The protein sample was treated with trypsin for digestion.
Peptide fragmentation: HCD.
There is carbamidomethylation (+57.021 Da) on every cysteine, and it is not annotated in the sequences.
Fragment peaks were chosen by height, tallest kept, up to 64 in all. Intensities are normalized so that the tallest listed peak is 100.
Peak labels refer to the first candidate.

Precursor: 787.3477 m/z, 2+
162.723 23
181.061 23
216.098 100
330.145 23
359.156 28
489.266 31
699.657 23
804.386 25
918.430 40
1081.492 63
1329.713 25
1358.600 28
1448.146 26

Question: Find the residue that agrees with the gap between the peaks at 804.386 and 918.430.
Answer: The gap equals 114.044 and corresponds to asparagine (N), which has a residue mass of 114.043.

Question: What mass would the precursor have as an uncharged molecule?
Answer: Computed: 1572.681 Da. Method: (m/z − 1.00728) × 2.

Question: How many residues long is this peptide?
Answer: A total of 13 residues.

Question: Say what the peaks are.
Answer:
mz,ion
489.266,y4
804.386,y7 +NNS
918.430,y8 +N
1081.492,y9 +Y
1358.600,y11 +NY
216.098,b2 +SQ
330.145,b3 +N
359.156,y3-NH3

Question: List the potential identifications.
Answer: SQNYYNNNSLNDK
P(correct): 0.99

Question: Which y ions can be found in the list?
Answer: y4, y7, y8, y9 and y11.

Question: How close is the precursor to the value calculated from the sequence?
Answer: A theoretical m/z of 787.3475 puts the error at +0.2 ppm.

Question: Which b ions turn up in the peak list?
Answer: b2 and b3.

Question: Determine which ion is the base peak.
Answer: Ion: b2. m/z: 216.098. Corresponds to the first 2 residues (SQ), charge 1+.